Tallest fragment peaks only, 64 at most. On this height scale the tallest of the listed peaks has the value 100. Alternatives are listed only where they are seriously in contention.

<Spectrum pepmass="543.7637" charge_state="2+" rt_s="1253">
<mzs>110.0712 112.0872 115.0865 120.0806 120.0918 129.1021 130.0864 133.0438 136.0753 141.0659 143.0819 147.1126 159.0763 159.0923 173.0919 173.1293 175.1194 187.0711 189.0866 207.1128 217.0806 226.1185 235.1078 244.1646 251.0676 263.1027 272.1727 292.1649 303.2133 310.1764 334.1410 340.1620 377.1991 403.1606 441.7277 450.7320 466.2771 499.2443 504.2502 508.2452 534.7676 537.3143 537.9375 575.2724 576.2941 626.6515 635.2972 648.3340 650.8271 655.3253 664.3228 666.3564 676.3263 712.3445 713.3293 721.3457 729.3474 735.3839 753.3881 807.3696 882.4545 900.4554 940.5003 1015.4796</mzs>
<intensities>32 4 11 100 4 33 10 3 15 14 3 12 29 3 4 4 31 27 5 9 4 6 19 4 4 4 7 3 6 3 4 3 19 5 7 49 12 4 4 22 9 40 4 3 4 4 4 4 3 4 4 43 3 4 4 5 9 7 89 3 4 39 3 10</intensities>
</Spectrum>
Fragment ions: 175.12: y1, 303.21: y2, 466.28: y3, 537.31: y4, 666.36: y5, 753.39: y6, 377.20: y6 2+, 900.46: y7, 450.73: y7 2+, 1015.48: y8, 508.25: y8 2+, 187.07: b2, 334.14: b3, 735.38: y6-H2O, 882.45: y7-H2O, 441.73: y7-H2O 2+, 499.24: y8-H2O 2+, 403.16: b4-H2O, 159.08: a2, 189.09: int SE-CO, 207.11: int FS-CO, 217.08: int SE, 235.11: int FS, 263.10: int DF, 292.16: int YK, 112.09: Imm-R-NH3, 120.08: Imm-F, 136.08: Imm-Y
Candidate sequences:
1. ADFSEAYKR - 99%
Mods: none | Chemical formula: C48H71N13O16 | Calculated mass: 1085.5142 Da | Precursor error: -1.2 ppm | Cleavages seen: 8 of 8 | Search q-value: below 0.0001 | Organism: Mus musculus | Measured neutral mass: 1085.513 Da | Order not fixed by the main ion series: none

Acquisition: Organisms in this study: Homo sapiens and Mus musculus. Sample details: strain: C57BL/6; material: cerebellum; genotype: Sacs knockout; extract: whole tissue lysate (8 M urea); method: Orbitrap Exploris 480. Proteolytic enzyme: trypsin. These are HCD spectra.